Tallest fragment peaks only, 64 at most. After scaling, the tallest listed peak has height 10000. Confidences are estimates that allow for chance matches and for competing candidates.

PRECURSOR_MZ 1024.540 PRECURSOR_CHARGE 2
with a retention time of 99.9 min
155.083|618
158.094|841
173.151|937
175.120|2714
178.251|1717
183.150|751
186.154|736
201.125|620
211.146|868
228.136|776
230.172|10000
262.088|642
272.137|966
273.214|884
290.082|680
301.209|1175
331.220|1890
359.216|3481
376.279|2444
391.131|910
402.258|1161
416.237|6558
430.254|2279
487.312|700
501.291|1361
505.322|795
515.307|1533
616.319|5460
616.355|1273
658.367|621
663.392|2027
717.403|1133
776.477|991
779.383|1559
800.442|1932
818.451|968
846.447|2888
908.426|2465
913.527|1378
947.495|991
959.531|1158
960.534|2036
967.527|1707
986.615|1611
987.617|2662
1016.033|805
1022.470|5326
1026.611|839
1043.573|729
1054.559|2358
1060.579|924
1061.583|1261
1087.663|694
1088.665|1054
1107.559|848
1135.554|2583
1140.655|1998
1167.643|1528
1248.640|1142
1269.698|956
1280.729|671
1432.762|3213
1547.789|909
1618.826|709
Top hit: [+229.1629]-EAADYENLIAAANIANR (99%)
Elemental formula: C85[13C]4H143N24[15N]O30 | Monoisotopic mass: 2047.0537 Da | Share of listed intensity explained: 53% | Backbone bonds with an ion: 11 of 16 | Species: Desulfitobacterium hafniense
Assignments: 158.094 y1-17 | 175.120 y1 | 228.136 NL internal | 230.172 intact tag | 272.137 y2-17 | 331.220 a1 | 359.216 b1 | 402.258 a2 | 430.254 b2 | 501.291 b3 | 616.319 b4 | 658.367 y6 | 779.383 b5 | 800.442 y8 | 908.426 b6 | 913.527 y9 | 1016.033 prec-17^2+ | 1022.470 b7 | 1026.611 y10 | 1107.559 a8 | 1135.554 b8 | 1140.655 y11 | 1248.640 b9 | 1269.698 y12 | 1432.762 y13 | 1547.789 y14 | 1618.826 y15
Further peaks fit a co-eluting peptide: [+229.1629]-ADVTTEITPLIGTEK[+229.1629]/2 at m/z 1023.60, with 376.279 y1 | 416.237 b2 | 505.322 y2 | 515.307 b3 | 616.355 b4 | 663.392 y4 | 717.403 b5 | 776.477 y5 | 846.447 b6 | 959.531 b7 | 986.615 y7 | 1060.579 b8 | 1087.663 y8

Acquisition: The material is from Desulfitobacterium hafniense DCB-2. Peptides were generated by digestion with trypsin. Precursors were fragmented using HCD; instrument: Orbitrap Fusion Lumos.